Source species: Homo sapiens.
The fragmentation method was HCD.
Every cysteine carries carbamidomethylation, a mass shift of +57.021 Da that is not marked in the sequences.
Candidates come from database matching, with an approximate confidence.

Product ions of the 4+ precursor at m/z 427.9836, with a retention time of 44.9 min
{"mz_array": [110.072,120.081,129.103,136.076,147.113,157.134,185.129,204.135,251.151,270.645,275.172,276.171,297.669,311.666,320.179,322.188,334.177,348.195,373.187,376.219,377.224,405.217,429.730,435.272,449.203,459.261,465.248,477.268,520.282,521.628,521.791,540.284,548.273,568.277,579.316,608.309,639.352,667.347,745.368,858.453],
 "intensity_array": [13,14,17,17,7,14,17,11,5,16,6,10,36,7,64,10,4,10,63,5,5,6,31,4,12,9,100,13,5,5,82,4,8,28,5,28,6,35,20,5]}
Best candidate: FKEYVIALHMTTAGK
How sure: 0.99
PTMs: none; Elemental formula: C79H125N19O21S; Calculated monoisotopic mass: 1707.9018 Da; Share of listed intensity explained: 79%; Bond coverage: 13 of 14; Source protein: Recoverin (RCVRN, P35243); Position in protein: 83-97; Species: Homo sapiens
Ions assigned: 110.07: immonium H | 120.08: immonium F | 129.10: y1-H2O | 136.08: immonium Y | 147.11: y1 | 157.13: int. IA-CO | 185.13: int. IA | 204.14: y2 | 251.15: int. LH | 275.17: y3 | 276.17: b2 | 322.19: int. ALH | 334.18: b5²⁺ | 348.20: y10³⁺ | 373.19: y7²⁺ | 376.22: y4 | 405.22: b3 | 429.73: y8²⁺ | 435.27: int. IALH | 459.26: y5-H2O | 465.25: y9²⁺ | 477.27: y5 | 520.28: int. KEYV | 521.79: y10²⁺ | 540.28: a4 | 568.28: b4 | 608.31: y6 | 639.35: a5 | 667.35: b5 | 745.37: y7 | 858.45: y8